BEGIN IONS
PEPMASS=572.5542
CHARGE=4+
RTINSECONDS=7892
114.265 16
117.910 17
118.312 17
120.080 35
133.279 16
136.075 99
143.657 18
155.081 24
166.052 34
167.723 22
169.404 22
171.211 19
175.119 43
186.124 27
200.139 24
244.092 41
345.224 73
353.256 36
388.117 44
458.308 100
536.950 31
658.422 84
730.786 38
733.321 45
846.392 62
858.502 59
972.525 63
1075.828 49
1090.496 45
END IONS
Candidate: TPGFSGADLENLLNEASLIAVR
Estimated confidence: fairly high, 90%
Other possibilities: n/a
Chemical formula: C100H163N27O34 | Monoisotopic mass: 2286.1856 Da | Precursor error: +0.9 ppm | Matched intensity: 47% | Cleavages seen: 7 of 21 | Measured neutral mass: 2286.188 Da
Peak labels: y1 (175.119) | y3 (345.224) | y4 (458.308) | y6 (658.422) | y8 (858.502) | b8 (733.321) | b9 (846.392) | PG internal (155.081) | EN internal (244.092) | imm F (120.080)

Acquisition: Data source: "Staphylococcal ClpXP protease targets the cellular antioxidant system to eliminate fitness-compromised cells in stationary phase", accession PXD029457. The sample is from Staphylococcus aureus. Peptides were produced with trypsin as the protease. Instrument for these spectra: Orbitrap Fusion Lumos.